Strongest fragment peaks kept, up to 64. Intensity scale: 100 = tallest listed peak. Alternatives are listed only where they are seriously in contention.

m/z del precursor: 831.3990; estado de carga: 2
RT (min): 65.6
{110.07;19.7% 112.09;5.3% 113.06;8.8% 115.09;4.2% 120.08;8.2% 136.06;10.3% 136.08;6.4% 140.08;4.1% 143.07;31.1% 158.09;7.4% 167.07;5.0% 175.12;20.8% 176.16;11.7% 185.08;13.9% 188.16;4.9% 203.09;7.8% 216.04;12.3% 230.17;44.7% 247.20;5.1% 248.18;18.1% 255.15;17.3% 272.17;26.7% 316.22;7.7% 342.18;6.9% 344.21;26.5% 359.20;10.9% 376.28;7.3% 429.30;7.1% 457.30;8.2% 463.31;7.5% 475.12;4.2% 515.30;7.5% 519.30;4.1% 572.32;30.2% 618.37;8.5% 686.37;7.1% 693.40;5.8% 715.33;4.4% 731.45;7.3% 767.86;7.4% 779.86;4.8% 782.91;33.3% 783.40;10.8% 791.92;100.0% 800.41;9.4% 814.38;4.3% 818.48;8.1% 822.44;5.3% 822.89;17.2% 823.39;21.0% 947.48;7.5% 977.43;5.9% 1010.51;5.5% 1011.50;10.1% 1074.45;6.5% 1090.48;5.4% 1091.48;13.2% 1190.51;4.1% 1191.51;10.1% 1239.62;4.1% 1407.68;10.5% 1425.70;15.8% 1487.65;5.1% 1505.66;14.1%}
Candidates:
  (tmt)-NLDNGGFY(ph)ISPR: 0.99
PTMs: a TMT 6/10/11-plex tag on the N-terminus and phosphorylation on Y8; Elemental formula: C68[13C]4H110N18[15N]O24P; Explained intensity: 35%; Bonds covered: 10 of 11; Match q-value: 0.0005; Protein match: Tyrosine-protein kinase Lck (LCK, P06239); Residues: 185-196; Organism: Homo sapiens; Neutral mass: 1660.783 Da; Order taken from the database: none
Labelled peaks: y1 at 175.12, y2 at 272.17, y3 at 359.20, y9 at 1090.48, b1 at 344.21, b2 at 457.30, b3 at 572.32, b4 at 686.37, b6 at 800.41, b7 at 947.48, b8 at 1190.51, y1-NH3 at 158.09, y2-NH3 at 255.15, y3-NH3 at 342.18, a1 at 316.22, a2 at 429.30, imm(R-NH3) at 112.09, imm(F) at 120.08, imm(Y) at 136.08, imm(Y(ph)) at 216.04, tag ion at 230.17

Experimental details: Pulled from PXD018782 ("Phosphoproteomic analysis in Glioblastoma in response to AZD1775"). Biological source: Homo sapiens. The study characterises how the WEE1 inhibitor AZD1775 changes tyrosine and motif-specific serine/threonine phosphorylation in glioblastoma patient-derived xenograft lines. Tumour tissue samples were TMT-labelled and multiplexed, then phosphopeptides were enriched and measured by LC-MS/MS, so each run holds several treatment conditions. Urea lysis, DTT/iodoacetamide, trypsin digestion, C18 desalting, TMT6/TMT10 (or TMT5) labelling; phosphotyrosine immunoprecipitation plus Fe-NTA spin column enrichment (supernatant kept); nanoLC on Agilent 1200 with Q Exactive/HF data-dependent acquisition. The peptides result from digestion with trypsin. MS2 fragmentation method: HCD.